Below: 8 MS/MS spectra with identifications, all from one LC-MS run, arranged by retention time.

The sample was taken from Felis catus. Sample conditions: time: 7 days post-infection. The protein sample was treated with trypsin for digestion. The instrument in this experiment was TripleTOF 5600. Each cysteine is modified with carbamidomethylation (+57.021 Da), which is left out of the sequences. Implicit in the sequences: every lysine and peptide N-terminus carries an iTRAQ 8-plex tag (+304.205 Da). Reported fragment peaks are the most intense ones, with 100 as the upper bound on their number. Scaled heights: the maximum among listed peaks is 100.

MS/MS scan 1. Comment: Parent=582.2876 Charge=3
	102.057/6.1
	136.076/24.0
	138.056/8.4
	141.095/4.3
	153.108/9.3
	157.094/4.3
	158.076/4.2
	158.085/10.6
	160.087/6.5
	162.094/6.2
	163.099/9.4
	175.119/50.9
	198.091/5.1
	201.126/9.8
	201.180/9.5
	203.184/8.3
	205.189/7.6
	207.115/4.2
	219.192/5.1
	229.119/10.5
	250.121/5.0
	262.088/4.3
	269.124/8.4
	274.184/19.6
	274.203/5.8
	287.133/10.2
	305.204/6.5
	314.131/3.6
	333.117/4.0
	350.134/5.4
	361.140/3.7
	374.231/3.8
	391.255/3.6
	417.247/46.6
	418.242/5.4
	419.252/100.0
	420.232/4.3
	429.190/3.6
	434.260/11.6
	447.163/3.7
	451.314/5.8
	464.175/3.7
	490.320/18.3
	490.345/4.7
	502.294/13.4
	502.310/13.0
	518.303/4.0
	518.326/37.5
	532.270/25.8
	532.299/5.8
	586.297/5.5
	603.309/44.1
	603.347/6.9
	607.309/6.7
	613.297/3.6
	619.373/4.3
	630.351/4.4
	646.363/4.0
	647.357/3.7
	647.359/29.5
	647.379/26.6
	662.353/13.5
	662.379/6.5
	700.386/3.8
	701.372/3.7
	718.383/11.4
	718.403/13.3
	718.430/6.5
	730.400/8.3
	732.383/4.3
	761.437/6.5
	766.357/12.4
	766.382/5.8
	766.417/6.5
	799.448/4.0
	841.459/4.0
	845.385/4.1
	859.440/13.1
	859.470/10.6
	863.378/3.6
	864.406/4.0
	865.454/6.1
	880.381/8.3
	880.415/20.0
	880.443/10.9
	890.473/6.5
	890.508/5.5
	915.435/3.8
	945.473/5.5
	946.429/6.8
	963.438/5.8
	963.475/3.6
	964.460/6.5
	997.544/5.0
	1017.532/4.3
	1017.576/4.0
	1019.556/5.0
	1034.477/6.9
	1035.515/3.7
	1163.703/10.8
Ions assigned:
m/z 175.119: y_1 +R
m/z 417.247: y_3 +IE
m/z 532.270: y_4 +D
m/z 603.309: y_5 +A
m/z 766.382: y_6 +Y
m/z 880.415: y_7 +N
m/z 419.252: b_1 +N
m/z 518.326: b_2 +V
m/z 647.359: b_3 +E
m/z 718.403: b_4 +A
m/z 865.454: b_5 +M[+15.9949]
m/z 287.133: y_2-NH3
m/z 863.378: y_7-NH3
m/z 630.351: b_3-NH3
m/z 700.386: b_4-H2O
m/z 701.372: b_4-NH3
m/z 391.255: a_1
m/z 490.320: a_2
m/z 619.373: a_3
m/z 229.119: int. VE
m/z 350.134: int. YAD
m/z 464.175: int. NYAD
m/z 136.076: imm. Y
Sequence: NVEAM[+15.9949]NYADIER
Match confidence: near certain
Next best: n/a

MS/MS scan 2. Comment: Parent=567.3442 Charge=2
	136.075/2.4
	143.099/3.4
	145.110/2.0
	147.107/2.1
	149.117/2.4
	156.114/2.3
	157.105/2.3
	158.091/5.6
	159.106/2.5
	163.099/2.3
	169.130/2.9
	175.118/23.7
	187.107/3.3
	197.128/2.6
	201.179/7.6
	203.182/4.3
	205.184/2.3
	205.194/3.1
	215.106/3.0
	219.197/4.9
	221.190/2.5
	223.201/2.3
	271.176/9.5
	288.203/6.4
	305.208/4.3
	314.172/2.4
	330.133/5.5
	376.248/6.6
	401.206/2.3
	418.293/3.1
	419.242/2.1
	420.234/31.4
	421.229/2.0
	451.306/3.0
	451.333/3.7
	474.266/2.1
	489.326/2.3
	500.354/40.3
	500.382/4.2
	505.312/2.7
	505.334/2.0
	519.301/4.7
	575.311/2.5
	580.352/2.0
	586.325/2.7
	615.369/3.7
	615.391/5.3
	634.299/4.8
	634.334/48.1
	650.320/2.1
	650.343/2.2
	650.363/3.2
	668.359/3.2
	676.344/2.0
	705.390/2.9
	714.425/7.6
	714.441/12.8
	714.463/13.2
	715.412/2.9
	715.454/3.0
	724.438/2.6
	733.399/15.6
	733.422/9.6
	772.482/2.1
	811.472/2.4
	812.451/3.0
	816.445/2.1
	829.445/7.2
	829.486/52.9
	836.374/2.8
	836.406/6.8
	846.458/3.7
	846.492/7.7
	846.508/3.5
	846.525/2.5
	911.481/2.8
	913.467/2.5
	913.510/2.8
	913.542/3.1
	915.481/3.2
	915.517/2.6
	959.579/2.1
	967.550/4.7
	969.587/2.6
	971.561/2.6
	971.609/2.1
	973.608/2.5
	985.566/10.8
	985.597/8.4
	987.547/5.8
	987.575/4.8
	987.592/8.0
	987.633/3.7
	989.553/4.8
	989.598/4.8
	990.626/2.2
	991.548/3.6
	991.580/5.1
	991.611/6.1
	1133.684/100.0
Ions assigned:
m/z 175.118: y_1 +R
m/z 288.203: y_2 +L
m/z 500.354: y_4 +VI
m/z 615.391: y_5 +D
m/z 714.441: y_6 +V
m/z 420.234: b_1 +D
m/z 519.301: b_2 +V
m/z 634.334: b_3 +D
m/z 733.399: b_4 +V
m/z 846.492: b_5 +I
m/z 959.579: b_6 +L
m/z 158.091: y_1-NH3
m/z 271.176: y_2-NH3
m/z 1133.684: parent
m/z 314.172: int. VDV
Sequence: DVDVILR
Match confidence: very likely
Next best: n/a

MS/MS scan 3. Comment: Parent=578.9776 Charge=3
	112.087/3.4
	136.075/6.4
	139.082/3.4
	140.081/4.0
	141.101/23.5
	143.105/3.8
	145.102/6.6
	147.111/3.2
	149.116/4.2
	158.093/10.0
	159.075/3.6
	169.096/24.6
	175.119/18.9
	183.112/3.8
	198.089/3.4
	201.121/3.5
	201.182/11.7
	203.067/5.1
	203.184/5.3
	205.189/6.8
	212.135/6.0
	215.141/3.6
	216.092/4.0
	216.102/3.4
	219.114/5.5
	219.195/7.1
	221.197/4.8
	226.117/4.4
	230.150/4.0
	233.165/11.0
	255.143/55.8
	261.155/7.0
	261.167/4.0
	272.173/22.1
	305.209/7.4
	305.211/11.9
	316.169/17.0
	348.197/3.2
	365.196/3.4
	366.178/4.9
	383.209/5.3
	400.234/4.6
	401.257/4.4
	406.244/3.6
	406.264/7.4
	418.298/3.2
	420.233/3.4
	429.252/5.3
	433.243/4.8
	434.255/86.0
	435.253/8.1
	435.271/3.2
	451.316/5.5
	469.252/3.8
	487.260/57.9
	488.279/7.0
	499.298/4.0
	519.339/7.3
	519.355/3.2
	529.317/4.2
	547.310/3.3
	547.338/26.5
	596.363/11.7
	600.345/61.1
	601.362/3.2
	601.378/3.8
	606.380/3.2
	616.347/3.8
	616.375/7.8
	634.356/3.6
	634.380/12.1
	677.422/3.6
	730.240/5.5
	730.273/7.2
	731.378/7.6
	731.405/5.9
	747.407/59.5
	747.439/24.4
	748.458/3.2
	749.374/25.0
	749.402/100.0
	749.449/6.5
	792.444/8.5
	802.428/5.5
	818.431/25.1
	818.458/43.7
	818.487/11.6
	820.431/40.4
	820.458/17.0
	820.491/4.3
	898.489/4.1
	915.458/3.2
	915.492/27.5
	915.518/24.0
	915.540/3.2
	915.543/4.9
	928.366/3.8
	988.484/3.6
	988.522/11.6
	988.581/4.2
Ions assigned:
m/z 175.119: y_1 +R
m/z 272.173: y_2 +P
m/z 400.234: y_3 +Q
m/z 487.260: y_4 +S
m/z 600.345: y_5 +I
m/z 747.407: y_6 +F
m/z 818.458: y_7 +A
m/z 915.492: y_8 +P
m/z 434.255: b_1 +E
m/z 547.338: b_2 +L
m/z 634.380: b_3 +S
m/z 749.402: b_4 +D
m/z 820.431: b_5 +A
m/z 988.522: b_7 +PA
m/z 158.093: y_1-NH3
m/z 255.143: y_2-NH3
m/z 383.209: y_3-NH3
m/z 469.252: y_4-H2O
m/z 898.489: y_8-NH3
m/z 731.378: b_4-H2O
m/z 802.428: b_5-H2O
m/z 406.264: a_1
m/z 519.339: a_2
m/z 606.380: a_3
m/z 792.444: a_5
m/z 141.101: int. AP-CO
m/z 169.096: int. AP
m/z 183.112: int. LS-H2O
m/z 201.121: int. LS
m/z 203.067: int. SD
m/z 219.114: int. AF
m/z 226.117: int. QP
m/z 429.252: int. PAFI
m/z 112.087: imm. R-NH3
m/z 305.211: whole tag
Sequence: ELSDAPAFISQPR
Match confidence: near certain
Next best: n/a

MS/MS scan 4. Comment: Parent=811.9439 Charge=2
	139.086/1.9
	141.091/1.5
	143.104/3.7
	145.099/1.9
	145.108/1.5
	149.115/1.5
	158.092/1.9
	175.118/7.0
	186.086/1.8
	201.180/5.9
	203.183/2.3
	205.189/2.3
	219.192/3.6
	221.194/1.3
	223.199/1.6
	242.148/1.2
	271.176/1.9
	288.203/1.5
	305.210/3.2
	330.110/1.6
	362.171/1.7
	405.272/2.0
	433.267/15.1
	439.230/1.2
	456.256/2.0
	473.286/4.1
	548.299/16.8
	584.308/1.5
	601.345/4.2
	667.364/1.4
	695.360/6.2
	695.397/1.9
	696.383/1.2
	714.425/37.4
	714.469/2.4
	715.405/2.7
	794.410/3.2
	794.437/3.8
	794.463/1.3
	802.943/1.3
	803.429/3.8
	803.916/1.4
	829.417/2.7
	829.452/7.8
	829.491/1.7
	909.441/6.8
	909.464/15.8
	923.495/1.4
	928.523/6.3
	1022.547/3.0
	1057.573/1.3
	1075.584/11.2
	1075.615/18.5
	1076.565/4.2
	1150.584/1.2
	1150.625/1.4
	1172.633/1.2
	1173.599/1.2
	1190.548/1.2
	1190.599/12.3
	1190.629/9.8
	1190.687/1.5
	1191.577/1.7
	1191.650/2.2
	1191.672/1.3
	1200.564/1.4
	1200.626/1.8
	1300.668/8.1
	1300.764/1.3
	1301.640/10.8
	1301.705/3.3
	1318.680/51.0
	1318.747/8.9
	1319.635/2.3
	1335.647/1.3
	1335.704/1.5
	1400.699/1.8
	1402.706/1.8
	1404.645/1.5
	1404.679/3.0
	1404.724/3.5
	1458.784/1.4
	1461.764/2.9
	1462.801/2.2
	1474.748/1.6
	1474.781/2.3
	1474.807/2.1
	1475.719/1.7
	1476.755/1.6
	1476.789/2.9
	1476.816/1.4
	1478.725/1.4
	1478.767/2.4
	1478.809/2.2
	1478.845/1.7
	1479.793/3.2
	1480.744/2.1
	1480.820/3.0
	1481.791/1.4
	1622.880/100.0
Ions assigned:
m/z 175.118: y_1 +R
m/z 288.203: y_2 +L
m/z 473.286: y_4 +GQ
m/z 601.345: y_5 +Q
m/z 714.425: y_6 +L
m/z 829.452: y_7 +D
m/z 928.523: y_8 +V
m/z 1075.584: y_9 +F
m/z 1190.629: y_10 +D
m/z 433.267: b_1 +Q
m/z 548.299: b_2 +D
m/z 695.360: b_3 +F
m/z 794.437: b_4 +V
m/z 909.464: b_5 +D
m/z 1022.547: b_6 +L
m/z 1150.625: b_7 +Q
m/z 1335.704: b_9 +GQ
m/z 158.092: y_1-NH3
m/z 271.176: y_2-NH3
m/z 456.256: y_4-NH3
m/z 584.308: y_5-NH3
m/z 1057.573: y_9-H2O
m/z 1173.599: y_10-NH3
m/z 1190.599: b_8-NH3
m/z 1318.680: b_9-NH3
m/z 405.272: a_1
m/z 667.364: a_3
m/z 802.943: parent-H2O 2+
m/z 803.429: parent-NH3 2+
m/z 1622.880: parent
m/z 186.086: int. QG
m/z 242.148: int. LQ
m/z 362.171: int. DFV
Sequence: QDFVDLQGQLR
Match confidence: near certain
Next best: n/a

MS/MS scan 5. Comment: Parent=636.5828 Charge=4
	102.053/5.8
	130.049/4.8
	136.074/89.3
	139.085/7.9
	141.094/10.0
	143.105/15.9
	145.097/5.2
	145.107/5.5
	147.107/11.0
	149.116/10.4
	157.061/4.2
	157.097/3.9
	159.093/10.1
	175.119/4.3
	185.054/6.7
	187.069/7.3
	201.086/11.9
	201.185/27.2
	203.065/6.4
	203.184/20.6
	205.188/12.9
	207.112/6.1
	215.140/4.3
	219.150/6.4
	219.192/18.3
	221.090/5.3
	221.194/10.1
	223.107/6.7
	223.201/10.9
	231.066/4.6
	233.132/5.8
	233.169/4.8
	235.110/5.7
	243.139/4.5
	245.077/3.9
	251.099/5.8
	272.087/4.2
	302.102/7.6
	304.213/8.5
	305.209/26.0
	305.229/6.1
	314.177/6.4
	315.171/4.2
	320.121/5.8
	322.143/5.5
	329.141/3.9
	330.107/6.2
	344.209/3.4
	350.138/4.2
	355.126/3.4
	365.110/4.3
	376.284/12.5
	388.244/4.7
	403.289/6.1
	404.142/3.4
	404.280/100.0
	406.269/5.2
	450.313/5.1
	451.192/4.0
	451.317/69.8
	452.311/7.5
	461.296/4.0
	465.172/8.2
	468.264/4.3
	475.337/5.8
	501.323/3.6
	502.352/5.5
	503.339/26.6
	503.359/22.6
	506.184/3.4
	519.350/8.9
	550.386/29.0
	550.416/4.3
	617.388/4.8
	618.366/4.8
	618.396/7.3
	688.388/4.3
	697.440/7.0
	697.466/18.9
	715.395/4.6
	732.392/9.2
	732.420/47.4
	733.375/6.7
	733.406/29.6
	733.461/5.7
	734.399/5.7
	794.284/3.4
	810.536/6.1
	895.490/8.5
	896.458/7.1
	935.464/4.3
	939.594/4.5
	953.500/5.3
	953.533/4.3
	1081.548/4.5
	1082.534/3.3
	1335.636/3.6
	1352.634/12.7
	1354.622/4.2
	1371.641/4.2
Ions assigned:
m/z 451.317: y_1 +K
m/z 550.386: y_2 +V
m/z 697.466: y_3 +F
m/z 810.536: y_4 +L
m/z 939.594: y_5 +E
m/z 404.280: b_1 +V
m/z 503.359: b_2 +V
m/z 617.388: b_3 +N
m/z 732.420: b_4 +D
m/z 895.490: b_5 +Y
m/z 1081.548: b_7 +GE
m/z 461.296: y_5-H2O 2+
m/z 715.395: b_4-NH3
m/z 935.464: b_6-NH3
m/z 1352.634: b_10-H2O
m/z 376.284: a_1
m/z 185.054: int. DS-H2O
m/z 201.086: int. AE
m/z 203.065: int. DS
m/z 207.112: int. YA-CO
m/z 235.110: int. YA
m/z 245.077: int. ED
m/z 350.138: int. YGE
m/z 136.074: imm. Y
Sequence: VVNDYGEDSSYAELFVK
Match confidence: near certain
Next best: n/a

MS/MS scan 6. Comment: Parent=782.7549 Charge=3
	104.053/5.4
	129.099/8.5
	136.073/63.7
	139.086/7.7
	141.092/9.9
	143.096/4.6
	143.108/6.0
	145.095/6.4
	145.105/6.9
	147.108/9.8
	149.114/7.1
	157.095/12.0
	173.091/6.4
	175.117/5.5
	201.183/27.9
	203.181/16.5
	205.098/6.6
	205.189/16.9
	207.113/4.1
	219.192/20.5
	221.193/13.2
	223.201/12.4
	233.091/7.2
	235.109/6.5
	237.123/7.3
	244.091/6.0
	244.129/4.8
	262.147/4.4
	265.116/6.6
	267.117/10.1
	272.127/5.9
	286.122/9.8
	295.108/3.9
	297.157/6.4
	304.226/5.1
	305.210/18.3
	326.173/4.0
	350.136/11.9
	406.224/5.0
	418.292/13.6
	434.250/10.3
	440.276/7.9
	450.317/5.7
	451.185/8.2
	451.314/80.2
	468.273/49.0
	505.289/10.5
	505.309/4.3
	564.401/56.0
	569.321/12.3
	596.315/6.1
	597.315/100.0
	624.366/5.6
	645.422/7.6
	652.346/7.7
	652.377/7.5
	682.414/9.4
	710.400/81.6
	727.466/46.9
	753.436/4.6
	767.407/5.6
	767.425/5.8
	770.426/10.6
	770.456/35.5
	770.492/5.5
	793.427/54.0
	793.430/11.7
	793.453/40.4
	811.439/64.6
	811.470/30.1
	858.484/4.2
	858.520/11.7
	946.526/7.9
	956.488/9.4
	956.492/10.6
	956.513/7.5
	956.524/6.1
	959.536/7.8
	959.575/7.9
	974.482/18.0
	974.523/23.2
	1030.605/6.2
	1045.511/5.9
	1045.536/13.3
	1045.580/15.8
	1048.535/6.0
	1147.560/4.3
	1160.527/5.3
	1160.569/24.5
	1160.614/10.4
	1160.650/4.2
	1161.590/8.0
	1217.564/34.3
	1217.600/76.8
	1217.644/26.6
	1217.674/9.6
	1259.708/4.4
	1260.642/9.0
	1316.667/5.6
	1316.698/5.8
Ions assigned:
m/z 451.314: y_1 +K
m/z 564.401: y_2 +I
m/z 727.466: y_3 +Y
m/z 858.520: y_4 +M
m/z 959.536: y_5 +T
m/z 1030.605: y_6 +A
m/z 468.273: b_1 +Y
m/z 597.315: b_2 +E
m/z 710.400: b_3 +I
m/z 811.439: b_4 +T
m/z 974.523: b_5 +Y
m/z 1045.536: b_6 +A
m/z 1160.569: b_7 +D
m/z 1217.600: b_8 +G
m/z 1316.667: b_9 +V
m/z 793.430: b_4-H2O
m/z 956.513: b_5-H2O
m/z 440.276: a_1
m/z 569.321: a_2
m/z 682.414: a_3
m/z 145.095: int. AT-CO
m/z 157.095: int. GV
m/z 173.091: int. AT
m/z 207.113: int. YA-CO
m/z 235.109: int. YA
m/z 237.123: int. TY-CO
m/z 244.091: int. ADG
m/z 265.116: int. TY
m/z 267.117: int. MY-CO
m/z 295.108: int. MY
m/z 350.136: int. YAD
m/z 104.053: imm. M
m/z 136.073: imm. Y
m/z 305.210: whole tag
Sequence: YEITYADGVATMYIK
Match confidence: near certain
Next best: n/a

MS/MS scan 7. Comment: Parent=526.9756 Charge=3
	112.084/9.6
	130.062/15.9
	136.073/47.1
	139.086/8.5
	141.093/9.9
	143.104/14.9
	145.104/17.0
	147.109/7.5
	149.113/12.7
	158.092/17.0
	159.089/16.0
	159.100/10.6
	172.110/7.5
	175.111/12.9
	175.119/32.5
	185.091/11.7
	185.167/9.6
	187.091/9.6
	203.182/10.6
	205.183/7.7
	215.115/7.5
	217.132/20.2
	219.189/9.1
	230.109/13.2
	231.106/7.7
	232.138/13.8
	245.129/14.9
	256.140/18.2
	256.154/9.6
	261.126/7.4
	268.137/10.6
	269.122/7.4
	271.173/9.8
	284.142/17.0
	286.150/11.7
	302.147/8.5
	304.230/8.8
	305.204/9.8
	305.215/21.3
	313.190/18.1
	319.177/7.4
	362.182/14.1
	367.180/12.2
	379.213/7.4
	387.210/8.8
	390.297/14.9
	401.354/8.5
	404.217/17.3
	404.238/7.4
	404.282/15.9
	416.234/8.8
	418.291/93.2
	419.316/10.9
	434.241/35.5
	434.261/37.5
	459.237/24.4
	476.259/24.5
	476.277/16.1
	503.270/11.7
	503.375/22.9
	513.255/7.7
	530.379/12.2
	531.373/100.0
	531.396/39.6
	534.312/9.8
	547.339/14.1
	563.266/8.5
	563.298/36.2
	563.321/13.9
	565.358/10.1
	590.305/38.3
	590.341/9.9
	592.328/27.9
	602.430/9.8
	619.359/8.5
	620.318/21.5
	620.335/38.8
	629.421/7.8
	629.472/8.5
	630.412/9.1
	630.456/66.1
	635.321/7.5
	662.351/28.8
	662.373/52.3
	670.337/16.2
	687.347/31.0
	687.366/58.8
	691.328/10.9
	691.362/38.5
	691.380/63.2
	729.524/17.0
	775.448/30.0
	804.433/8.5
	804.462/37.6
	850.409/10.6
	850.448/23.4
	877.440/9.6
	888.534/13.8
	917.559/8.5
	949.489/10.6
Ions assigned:
m/z 175.119: y_1 +R
m/z 232.138: y_2 +G
m/z 379.213: y_3 +F
m/z 476.259: y_4 +P
m/z 563.298: y_5 +S
m/z 662.373: y_6 +V
m/z 775.448: y_7 +L
m/z 888.534: y_8 +L
m/z 434.261: b_1 +E
m/z 620.335: b_2 +W
m/z 691.380: b_3 +A
m/z 804.462: b_4 +L
m/z 917.559: b_5 +L
m/z 158.092: y_1-NH3
m/z 215.115: y_2-NH3
m/z 362.182: y_3-NH3
m/z 459.237: y_4-NH3
m/z 592.328: a_2
m/z 305.215: whole tag
Sequence: EWALLVSPFGR
Match confidence: very likely
Next best: n/a

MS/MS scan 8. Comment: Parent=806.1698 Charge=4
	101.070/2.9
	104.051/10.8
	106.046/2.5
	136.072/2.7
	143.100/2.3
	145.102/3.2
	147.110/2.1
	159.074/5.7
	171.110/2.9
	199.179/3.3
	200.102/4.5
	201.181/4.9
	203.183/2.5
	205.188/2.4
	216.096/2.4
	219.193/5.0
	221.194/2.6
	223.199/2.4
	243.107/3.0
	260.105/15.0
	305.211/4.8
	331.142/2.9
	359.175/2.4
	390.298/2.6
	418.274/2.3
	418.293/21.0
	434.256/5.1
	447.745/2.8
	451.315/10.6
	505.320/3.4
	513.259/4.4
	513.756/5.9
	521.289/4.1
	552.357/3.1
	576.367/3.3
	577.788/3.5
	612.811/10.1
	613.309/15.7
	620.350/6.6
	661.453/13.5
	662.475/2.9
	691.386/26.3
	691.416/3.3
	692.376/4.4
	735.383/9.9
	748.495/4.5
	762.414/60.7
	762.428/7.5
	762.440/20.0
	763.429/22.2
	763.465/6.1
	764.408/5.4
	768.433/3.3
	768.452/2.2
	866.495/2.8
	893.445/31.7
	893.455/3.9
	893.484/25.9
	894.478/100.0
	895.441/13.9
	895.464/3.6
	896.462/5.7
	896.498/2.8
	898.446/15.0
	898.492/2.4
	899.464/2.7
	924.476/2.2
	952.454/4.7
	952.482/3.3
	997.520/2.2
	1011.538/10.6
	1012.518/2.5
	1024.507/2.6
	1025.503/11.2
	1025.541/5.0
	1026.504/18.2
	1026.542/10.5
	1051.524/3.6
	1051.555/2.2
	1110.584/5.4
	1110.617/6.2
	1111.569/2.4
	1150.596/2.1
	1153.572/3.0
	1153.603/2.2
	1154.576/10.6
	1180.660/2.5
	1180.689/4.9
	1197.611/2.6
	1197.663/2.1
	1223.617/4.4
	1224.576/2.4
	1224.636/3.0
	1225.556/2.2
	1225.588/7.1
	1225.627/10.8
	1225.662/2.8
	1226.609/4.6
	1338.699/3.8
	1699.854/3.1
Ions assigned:
m/z 451.315: y_1 +K
m/z 552.357: y_2 +T
m/z 768.433: y_4 +TD
m/z 434.256: b_1 +E
m/z 952.454: b_5
m/z 1051.524: b_6 +V
m/z 1150.596: b_7 +V
m/z 101.070: imm. Q
m/z 104.051: imm. M
m/z 305.211: whole tag
Sequence: EEQNFVVQNEINNMSFLITDTK
Match confidence: very likely
Next best: n/a